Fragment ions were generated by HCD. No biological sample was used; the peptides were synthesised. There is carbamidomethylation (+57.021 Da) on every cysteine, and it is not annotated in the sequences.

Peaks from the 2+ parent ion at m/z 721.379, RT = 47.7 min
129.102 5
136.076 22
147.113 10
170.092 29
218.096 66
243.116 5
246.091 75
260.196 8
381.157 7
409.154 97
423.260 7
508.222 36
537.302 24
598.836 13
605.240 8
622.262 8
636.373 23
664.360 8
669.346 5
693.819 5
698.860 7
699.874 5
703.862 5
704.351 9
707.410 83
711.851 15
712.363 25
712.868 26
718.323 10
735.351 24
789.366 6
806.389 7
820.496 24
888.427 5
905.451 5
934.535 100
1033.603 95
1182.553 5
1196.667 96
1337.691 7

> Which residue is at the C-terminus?
Lysine, written K.

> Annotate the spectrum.
129.102 -> y1-H2O | 136.076 -> imm Y | 147.113 -> y1 | 218.096 -> a2 | 246.091 -> b2 | 260.196 -> y2 | 381.157 -> a3 | 409.154 -> b3 | 423.260 -> y3 | 508.222 -> b4 | 537.302 -> y4 | 598.836 -> y10 2+ | 605.240 -> b5-NH3 | 622.262 -> b5 | 636.373 -> y5 | 664.360 -> y11 2+ | 707.410 -> y6 | 712.363 -> p-H2O 2+ | 712.868 -> p-NH3 2+ | 718.323 -> b6-NH3 | 735.351 -> b6 | 789.366 -> b7-NH3 | 806.389 -> b7 | 820.496 -> y7 | 888.427 -> b8-NH3 | 905.451 -> b8 | 934.535 -> y8 | 1033.603 -> y9 | 1182.553 -> b10 | 1196.667 -> y10

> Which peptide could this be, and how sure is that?
1. NMYVNIAVNYLK (0.99)

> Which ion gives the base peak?
The peak at m/z 934.535 is the ion y8, which here means the last 8 residues (NIAVNYLK), charge 1+.

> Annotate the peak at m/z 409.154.
Identity of m/z 409.154: b3 - the first 3 residues (NMY), charge 1+.